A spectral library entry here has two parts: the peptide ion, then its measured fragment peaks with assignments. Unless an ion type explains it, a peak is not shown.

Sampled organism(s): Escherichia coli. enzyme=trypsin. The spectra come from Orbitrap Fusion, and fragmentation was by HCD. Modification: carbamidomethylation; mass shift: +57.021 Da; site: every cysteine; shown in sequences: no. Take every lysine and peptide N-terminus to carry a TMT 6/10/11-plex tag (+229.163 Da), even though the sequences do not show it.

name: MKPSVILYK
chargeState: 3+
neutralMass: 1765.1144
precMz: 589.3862
productMz = 136.075 | i = 7 | ion = Y immonium
productMz = 333.222 | i = 8 | ion = a1
productMz = 359.744 | i = 40 | ion = b2++
productMz = 361.216 | i = 14 | ion = b1
productMz = 376.281 | i = 36 | ion = y1
productMz = 442.781 | i = 4 | ion = b4-H2O++
productMz = 451.786 | i = 42 | ion = b4++
productMz = 492.315 | i = 5 | ion = b5-H2O++
productMz = 501.320 | i = 100 | ion = b5++
productMz = 539.345 | i = 65 | ion = y2
productMz = 557.862 | i = 83 | ion = b6++
productMz = 583.381 | i = 7 | ion = prec-H2O+++
productMz = 614.404 | i = 47 | ion = b7++
productMz = 652.428 | i = 52 | ion = y3
productMz = 690.485 | i = 4 | ion = a2
productMz = 695.935 | i = 11 | ion = b8++
productMz = 703.468 | i = 20 | ion = y8++
productMz = 718.479 | i = 10 | ion = b2
productMz = 765.512 | i = 35 | ion = y4
productMz = 864.579 | i = 7 | ion = y5
productMz = 902.563 | i = 5 | ion = b4
productMz = 951.612 | i = 4 | ion = y6
productMz = 973.636 | i = 6 | ion = a5
productMz = 1001.631 | i = 12 | ion = b5
productMz = 1048.664 | i = 35 | ion = y7
productMz = 1114.715 | i = 10 | ion = b6
productMz = 1227.800 | i = 9 | ion = b7
Confidence in the match: very high

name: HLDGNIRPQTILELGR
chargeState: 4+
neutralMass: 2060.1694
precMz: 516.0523
productMz = 110.071 | i = 15 | ion = H immonium
productMz = 158.092 | i = 14 | ion = y1-NH3
productMz = 175.119 | i = 41 | ion = y1
productMz = 184.121 | i = 17 | ion = b1++
productMz = 187.144 | i = 10 | ion = int(TI-CO)
productMz = 215.114 | i = 17 | ion = y2-NH3
productMz = 215.139 | i = 16 | ion = int(TI)
productMz = 232.140 | i = 16 | ion = y2
productMz = 243.134 | i = 12 | ion = int(LE)
productMz = 298.176 | i = 43 | ion = b3++
productMz = 339.240 | i = 16 | ion = a1
productMz = 345.224 | i = 62 | ion = y3
productMz = 367.235 | i = 100 | ion = b1
productMz = 420.907 | i = 14 | ion = b9+++
productMz = 456.256 | i = 12 | ion = y4-H2O
productMz = 474.266 | i = 64 | ion = y4
productMz = 509.787 | i = 10 | ion = b7-NH3++
productMz = 518.301 | i = 11 | ion = b7++
productMz = 587.350 | i = 89 | ion = y5
productMz = 595.346 | i = 20 | ion = b3
productMz = 630.856 | i = 31 | ion = b9++
productMz = 672.375 | i = 32 | ion = b10-H2O++
productMz = 681.380 | i = 46 | ion = b10++
productMz = 700.433 | i = 12 | ion = y6
productMz = 733.924 | i = 40 | ion = y13++
productMz = 737.923 | i = 16 | ion = b11++
productMz = 791.437 | i = 30 | ion = y14++
productMz = 1026.592 | i = 11 | ion = y9
Confidence in the match: very high

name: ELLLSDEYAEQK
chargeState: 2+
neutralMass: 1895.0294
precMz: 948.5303
productMz = 331.224 | i = 40 | ion = a1
productMz = 359.219 | i = 100 | ion = b1
productMz = 376.281 | i = 58 | ion = y1
productMz = 444.306 | i = 24 | ion = a2
productMz = 472.303 | i = 71 | ion = b2
productMz = 504.340 | i = 45 | ion = y2
productMz = 557.391 | i = 24 | ion = a3
productMz = 585.387 | i = 83 | ion = b3
productMz = 633.384 | i = 24 | ion = y3
productMz = 698.469 | i = 45 | ion = b4
productMz = 900.529 | i = 50 | ion = b6
productMz = 996.519 | i = 39 | ion = y6
productMz = 1192.633 | i = 27 | ion = b8
productMz = 1198.581 | i = 34 | ion = y8
productMz = 1263.670 | i = 28 | ion = b9
productMz = 1311.666 | i = 45 | ion = y9
productMz = 1392.713 | i = 26 | ion = b10
Confidence in the match: very high

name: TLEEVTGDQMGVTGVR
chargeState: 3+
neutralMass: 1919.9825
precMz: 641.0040
productMz = 159.076 | i = 5 | ion = int(TG)
productMz = 173.055 | i = 6 | ion = int(GD)
productMz = 175.119 | i = 21 | ion = y1
productMz = 201.123 | i = 5 | ion = int(VT)
productMz = 244.093 | i = 7 | ion = int(DQ)
productMz = 274.103 | i = 13 | ion = int(TGD)
productMz = 301.114 | i = 5 | ion = int(GDQ)
productMz = 314.182 | i = 3 | ion = y3-NH3
productMz = 331.209 | i = 10 | ion = y3
productMz = 402.161 | i = 5 | ion = int(TGDQ)
productMz = 415.228 | i = 5 | ion = y4-NH3
productMz = 432.256 | i = 24 | ion = y4
productMz = 444.308 | i = 14 | ion = b2
productMz = 531.325 | i = 9 | ion = y5
productMz = 545.355 | i = 4 | ion = a3
productMz = 573.350 | i = 36 | ion = b3
productMz = 588.346 | i = 72 | ion = y6
productMz = 702.393 | i = 100 | ion = b4
productMz = 719.386 | i = 37 | ion = y7
productMz = 783.449 | i = 3 | ion = b5-H2O
productMz = 801.461 | i = 46 | ion = b5
productMz = 830.418 | i = 14 | ion = y8-NH3
productMz = 847.444 | i = 17 | ion = y8
productMz = 884.498 | i = 3 | ion = b6-H2O
productMz = 902.508 | i = 13 | ion = b6
productMz = 959.530 | i = 3 | ion = b7
productMz = 962.471 | i = 7 | ion = y9
productMz = 1019.492 | i = 21 | ion = y10
productMz = 1074.556 | i = 14 | ion = b8
productMz = 1120.539 | i = 13 | ion = y11
productMz = 1202.614 | i = 6 | ion = b9
Confidence in the match: very high

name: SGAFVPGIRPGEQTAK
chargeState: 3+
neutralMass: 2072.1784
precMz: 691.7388
productMz = 120.081 | i = 4 | ion = F immonium
productMz = 155.081 | i = 3 | ion = int(PG)
productMz = 289.214 | i = 3 | ion = a1
productMz = 317.208 | i = 4 | ion = b1
productMz = 374.230 | i = 3 | ion = b2
productMz = 376.282 | i = 10 | ion = y1
productMz = 417.272 | i = 3 | ion = a3
productMz = 423.224 | i = 2 | ion = y6-NH3++
productMz = 445.267 | i = 8 | ion = b3
productMz = 447.319 | i = 5 | ion = y2
productMz = 480.275 | i = 2 | ion = y7++
productMz = 548.367 | i = 3 | ion = y3
productMz = 557.835 | i = 6 | ion = b9++
productMz = 564.340 | i = 4 | ion = a4
productMz = 592.335 | i = 17 | ion = b4
productMz = 676.425 | i = 4 | ion = y4
productMz = 683.392 | i = 2 | ion = y11-NH3++
productMz = 686.068 | i = 8 | ion = prec-NH3+++
productMz = 699.393 | i = 3 | ion = b12++
productMz = 845.477 | i = 3 | ion = b7
productMz = 879.001 | i = 4 | ion = y15++
productMz = 958.537 | i = 100 | ion = b8
productMz = 1098.629 | i = 3 | ion = y8-NH3
productMz = 1382.799 | i = 3 | ion = y11
productMz = 1383.803 | i = 3 | ion = y11 isotope
Confidence in the match: very high